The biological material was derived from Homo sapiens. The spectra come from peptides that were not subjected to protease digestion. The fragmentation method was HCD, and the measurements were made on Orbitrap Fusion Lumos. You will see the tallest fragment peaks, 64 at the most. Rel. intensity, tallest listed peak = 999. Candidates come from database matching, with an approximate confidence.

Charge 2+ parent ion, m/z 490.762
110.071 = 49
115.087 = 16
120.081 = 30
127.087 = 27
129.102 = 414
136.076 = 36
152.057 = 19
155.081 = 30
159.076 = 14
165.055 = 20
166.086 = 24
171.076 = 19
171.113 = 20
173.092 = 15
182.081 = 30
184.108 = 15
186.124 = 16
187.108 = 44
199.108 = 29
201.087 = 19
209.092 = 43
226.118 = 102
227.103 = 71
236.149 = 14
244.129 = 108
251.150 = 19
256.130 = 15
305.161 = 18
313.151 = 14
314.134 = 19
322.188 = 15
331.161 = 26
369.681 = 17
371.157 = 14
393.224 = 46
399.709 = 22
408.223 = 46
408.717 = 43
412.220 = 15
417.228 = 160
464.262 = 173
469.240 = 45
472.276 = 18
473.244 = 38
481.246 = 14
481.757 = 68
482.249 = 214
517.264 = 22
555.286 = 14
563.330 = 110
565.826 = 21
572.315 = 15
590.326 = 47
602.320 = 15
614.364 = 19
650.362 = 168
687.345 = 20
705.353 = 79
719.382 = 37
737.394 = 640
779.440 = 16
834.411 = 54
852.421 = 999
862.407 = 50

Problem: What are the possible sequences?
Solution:
#1 KDSSVAARF [99%]

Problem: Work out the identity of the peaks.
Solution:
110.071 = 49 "?"
115.087 = 16 "?"
120.081 = 30 "immonium F"
127.087 = 27 "?"
129.102 = 414 "?"
136.076 = 36 "?"
152.057 = 19 "?"
155.081 = 30 "?"
159.076 = 14 "?"
165.055 = 20 "?"
166.086 = 24 "y1"
171.076 = 19 "?"
171.113 = 20 "internal VA"
173.092 = 15 "?"
182.081 = 30 "?"
184.108 = 15 "?"
186.124 = 16 "?"
187.108 = 44 "internal SV"
199.108 = 29 "?"
201.087 = 19 "b4-NH3++"
209.092 = 43 "?"
226.118 = 102 "b2-H2O"
227.103 = 71 "b2-NH3"
236.149 = 14 "?"
244.129 = 108 "b2"
251.150 = 19 "?"
256.130 = 15 "?"
305.161 = 18 "y2-NH3"
313.151 = 14 "b3-H2O"
314.134 = 19 "b3-NH3"
322.188 = 15 "y2"
331.161 = 26 "b3"
369.681 = 17 "?"
371.157 = 14 "?"
393.224 = 46 "y3"
399.709 = 22 "b8-NH3++"
408.223 = 46 "b8++"
408.717 = 43 "?"
412.220 = 15 "?"
417.228 = 160 "?"
464.262 = 173 "y4"
469.240 = 45 "?"
472.276 = 18 "?"
473.244 = 38 "?"
481.246 = 14 "?"
481.757 = 68 "prec-H2O++"
482.249 = 214 "prec-NH3++"
517.264 = 22 "b5"
555.286 = 14 "?"
563.330 = 110 "y5"
565.826 = 21 "?"
572.315 = 15 "?"
590.326 = 47 "?"
602.320 = 15 "?"
614.364 = 19 "?"
650.362 = 168 "y6"
687.345 = 20 "?"
705.353 = 79 "?"
719.382 = 37 "y7-H2O"
737.394 = 640 "y7"
779.440 = 16 "?"
834.411 = 54 "y8-H2O"
852.421 = 999 "y8"
862.407 = 50 "?"

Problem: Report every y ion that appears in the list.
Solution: y1, y2, y3, y4, y5, y6, y7 and y8.

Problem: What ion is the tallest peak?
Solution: The signal at m/z 852.421 is annotated y8: the last 8 residues (DSSVAARF), charge 1+.